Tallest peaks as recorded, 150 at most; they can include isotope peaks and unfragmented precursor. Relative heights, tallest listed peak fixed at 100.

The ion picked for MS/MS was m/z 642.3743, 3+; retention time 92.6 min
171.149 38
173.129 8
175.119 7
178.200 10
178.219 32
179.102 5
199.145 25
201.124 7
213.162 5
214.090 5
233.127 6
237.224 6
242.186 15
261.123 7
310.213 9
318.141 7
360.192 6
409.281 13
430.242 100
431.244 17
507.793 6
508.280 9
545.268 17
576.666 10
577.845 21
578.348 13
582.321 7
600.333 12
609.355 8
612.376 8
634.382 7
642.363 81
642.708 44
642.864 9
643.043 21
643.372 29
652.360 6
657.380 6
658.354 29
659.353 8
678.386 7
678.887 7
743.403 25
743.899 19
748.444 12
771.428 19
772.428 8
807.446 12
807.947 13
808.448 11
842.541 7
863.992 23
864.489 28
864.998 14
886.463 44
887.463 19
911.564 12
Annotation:
* 171.149 = a2+
* 173.129 = int(SL-CO)
* 175.119 = y1+
* 199.145 = b2+
* 201.124 = int(SL)
* 213.162 = int(VL)
* 242.186 = int(LK)
* 430.242 = y4+
* 431.244 = y4+ M+1
* 545.268 = y5+
* 577.845 = b11++
* 578.348 = b11++ M+1
* 609.355 = y17+++
* 612.376 = b6+
* 634.382 = b12++
* 657.380 = y12++
* 658.354 = y6+
* 659.353 = y6+ M+1
* 743.403 = y14++
* 743.899 = y14++ M+1
* 748.444 = b14++
* 771.428 = y7+
* 772.428 = y7+ M+1
* 807.446 = y15++
* 807.947 = y15++ M+1
* 808.448 = y15++ M+2
* 863.992 = y16++
* 864.489 = y16++ M+1
* 886.463 = y8+
* 887.463 = y8+ M+1
* 911.564 = b9+
Top hit: VVLKGDVSLKDIIDPASR, 0.99
Modified residues: none
Theoretical neutral mass: 1924.0993 Da
Error: +0.9 ppm
Matched intensity: 61%
Bond coverage: 12 of 17

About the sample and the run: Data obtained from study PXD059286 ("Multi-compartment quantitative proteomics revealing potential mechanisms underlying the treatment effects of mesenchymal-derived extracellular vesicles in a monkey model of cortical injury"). Species of origin: Macaca mulatta. Experimental condition: material: depleted plasma; health: cortical injury of primary motor cortex; time: 14 days after injury (before second infusion). The protease here was trypsin. Mass spectrometer Orbitrap Fusion Lumos, fragmentation HCD.